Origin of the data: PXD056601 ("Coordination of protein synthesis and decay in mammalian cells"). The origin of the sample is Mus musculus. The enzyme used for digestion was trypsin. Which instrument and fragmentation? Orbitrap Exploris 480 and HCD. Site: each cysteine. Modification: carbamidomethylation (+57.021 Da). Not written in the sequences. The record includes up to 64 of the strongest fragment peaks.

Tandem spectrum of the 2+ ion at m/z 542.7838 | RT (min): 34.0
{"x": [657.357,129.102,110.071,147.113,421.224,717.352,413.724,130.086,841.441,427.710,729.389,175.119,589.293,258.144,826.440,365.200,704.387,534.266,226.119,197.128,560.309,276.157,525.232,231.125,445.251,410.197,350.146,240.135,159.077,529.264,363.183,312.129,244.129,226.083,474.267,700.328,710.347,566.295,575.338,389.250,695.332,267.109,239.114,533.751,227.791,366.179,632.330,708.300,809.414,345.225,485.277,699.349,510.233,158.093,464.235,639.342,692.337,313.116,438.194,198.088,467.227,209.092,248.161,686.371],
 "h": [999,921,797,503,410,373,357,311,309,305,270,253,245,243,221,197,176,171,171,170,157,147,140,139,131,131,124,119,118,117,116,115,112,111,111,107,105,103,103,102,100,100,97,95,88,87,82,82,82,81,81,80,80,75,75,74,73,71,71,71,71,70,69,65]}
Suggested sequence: DKHESLVEK
Confidence: 0.99
Not ruled out: none
PTMs: none
Molecular formula: C46H77N13O17
Calculated mass: 1083.5560 Da
Mass error: -2.8 ppm
Matched intensity: 43%
Protein's organism: Mus musculus
Order taken from the database: S5-L6
Identified fragments:
* 110.07 = H immonium
* 129.10 = y1-18
* 130.09 = y1-17
* 147.11 = y1
* 226.12 = b2-18
* 244.13 = b2
* 258.14 = y2-18
* 276.16 = y2
* 363.18 = b3-18
* 421.22 = y7^2+
* 467.23 = internal-HESL
* 485.28 = y8^2+
* 510.23 = b4
* 534.27 = parent-17^2+
* 575.34 = y5
* 686.37 = y6-18
* 692.34 = b6-18
* 704.39 = y6
* 710.35 = b6
* 809.41 = b7
* 841.44 = y7